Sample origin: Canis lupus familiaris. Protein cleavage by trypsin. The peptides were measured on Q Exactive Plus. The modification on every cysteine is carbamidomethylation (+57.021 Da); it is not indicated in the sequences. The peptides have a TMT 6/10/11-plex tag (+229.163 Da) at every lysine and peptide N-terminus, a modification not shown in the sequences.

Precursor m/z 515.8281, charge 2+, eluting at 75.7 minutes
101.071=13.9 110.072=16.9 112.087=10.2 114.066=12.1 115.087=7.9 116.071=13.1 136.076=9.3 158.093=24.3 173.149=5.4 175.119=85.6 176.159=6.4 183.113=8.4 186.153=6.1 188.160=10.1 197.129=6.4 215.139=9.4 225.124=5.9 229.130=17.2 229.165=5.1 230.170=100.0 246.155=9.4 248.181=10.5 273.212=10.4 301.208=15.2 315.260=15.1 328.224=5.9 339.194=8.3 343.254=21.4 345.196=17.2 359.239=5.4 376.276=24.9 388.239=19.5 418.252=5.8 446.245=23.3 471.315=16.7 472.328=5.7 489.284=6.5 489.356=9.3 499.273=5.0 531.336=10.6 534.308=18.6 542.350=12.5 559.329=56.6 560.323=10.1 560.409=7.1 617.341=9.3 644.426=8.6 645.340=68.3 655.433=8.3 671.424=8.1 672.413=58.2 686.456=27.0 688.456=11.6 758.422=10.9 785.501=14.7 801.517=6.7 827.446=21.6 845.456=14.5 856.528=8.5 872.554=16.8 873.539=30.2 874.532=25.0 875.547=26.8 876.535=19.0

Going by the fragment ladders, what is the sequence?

The precursor m/z of 515.8281 at charge 2+ translates to a neutral mass of 1029.642 Da.

y series, C-terminal residue first, counted from water plus a proton (19.018):
y1 175.119: +156.101 = R
y2 246.155: +71.036 = A
y3 359.239: +113.084 = L/I
y4 472.328: +113.089 = L/I
y6 686.456: +214.128 = a gap that fits L/I + T (order open)
Beyond the last y ion, up to the whole peptide (MH+): 344.19 = D with the terminal +229.16

The b ladder begins at 1.007 (a proton) and is read from the N-terminus:
b1 345.196: +344.189 = D with the terminal +229.16
b2 446.245: +101.049 = T
b3 559.329: +113.084 = L/I
b4 672.413: +113.084 = L/I
b5 785.501: +113.088 = L/I
b6 856.528: +71.027 = A
From: last b ion; to: whole peptide (MH+ - H2O); difference: 156.11 = R

Record: peptide DTLLIAR, matched; mass 1029.639 Da, calculated. These steps cannot tell L from I.

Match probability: 99%
Fragment ions:
175.119	y1
246.155	y2
359.239	y3
472.328	y4
686.456	y6
345.196	b1
446.245	b2
559.329	b3
672.413	b4
785.501	b5
856.528	b6
158.093	y1-NH3
229.130	y2-NH3
418.252	a2
531.336	a3
328.224	internal-TLL
112.087	R-NH3 immonium
230.170	intact tag